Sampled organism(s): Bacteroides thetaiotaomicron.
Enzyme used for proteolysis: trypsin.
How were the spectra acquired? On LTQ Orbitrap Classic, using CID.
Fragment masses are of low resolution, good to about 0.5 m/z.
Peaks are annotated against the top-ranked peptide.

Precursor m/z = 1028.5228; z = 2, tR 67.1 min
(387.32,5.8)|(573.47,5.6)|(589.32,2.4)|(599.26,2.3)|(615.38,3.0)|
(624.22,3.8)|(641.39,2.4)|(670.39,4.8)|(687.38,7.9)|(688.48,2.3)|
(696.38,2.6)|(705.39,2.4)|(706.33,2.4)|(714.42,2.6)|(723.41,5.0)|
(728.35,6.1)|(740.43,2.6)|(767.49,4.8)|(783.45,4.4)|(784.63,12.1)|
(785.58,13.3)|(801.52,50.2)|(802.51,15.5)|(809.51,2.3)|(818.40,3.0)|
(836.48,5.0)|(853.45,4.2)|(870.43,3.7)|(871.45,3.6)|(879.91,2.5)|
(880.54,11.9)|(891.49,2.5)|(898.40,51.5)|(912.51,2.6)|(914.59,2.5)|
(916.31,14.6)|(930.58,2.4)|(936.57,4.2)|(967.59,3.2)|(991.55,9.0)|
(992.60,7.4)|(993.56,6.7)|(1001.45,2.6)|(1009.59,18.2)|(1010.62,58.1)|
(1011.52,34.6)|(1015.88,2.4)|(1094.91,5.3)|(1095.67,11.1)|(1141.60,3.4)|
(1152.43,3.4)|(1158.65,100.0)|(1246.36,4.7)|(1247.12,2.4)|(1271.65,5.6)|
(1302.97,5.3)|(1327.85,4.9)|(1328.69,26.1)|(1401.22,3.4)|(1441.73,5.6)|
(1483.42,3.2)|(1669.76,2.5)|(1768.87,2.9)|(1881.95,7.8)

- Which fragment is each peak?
  y3	387.32
y5	573.47
b6	615.38
y6-NH3	670.39
y6	687.38
y6 isotope	688.48
b7	728.35
b8-H2O	767.49
y7-H2O	783.45
b8	785.58
y7	801.52
y7 isotope	802.51
y16(2+)	879.91
b9-H2O	880.54
b9	898.40
y8-H2O	912.51
y8	930.58
y17(2+)	936.57
y9-H2O	1009.59
y10-NH3	1141.60
y10	1158.65
y11	1271.65
y12	1328.69
y13	1441.73
b16	1669.76
b17	1768.87
b18	1881.95

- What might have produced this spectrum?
  AIIDSDLGIMPENNGEVIR, 99%

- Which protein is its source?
  Ribosome-recycling factor (frr, Q8A5J0), residues 83 to 101.

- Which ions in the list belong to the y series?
  y3, y5, y6, y7, y8, y10, y11, y12, y13, y16 and y17.

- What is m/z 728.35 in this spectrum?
  What appears at m/z 728.35 is b7, namely the first 7 residues (AIIDSDL), charge 1+.

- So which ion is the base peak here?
  What appears at m/z 1158.65 is y10, namely the last 10 residues (MPENNGEVIR), charge 1+.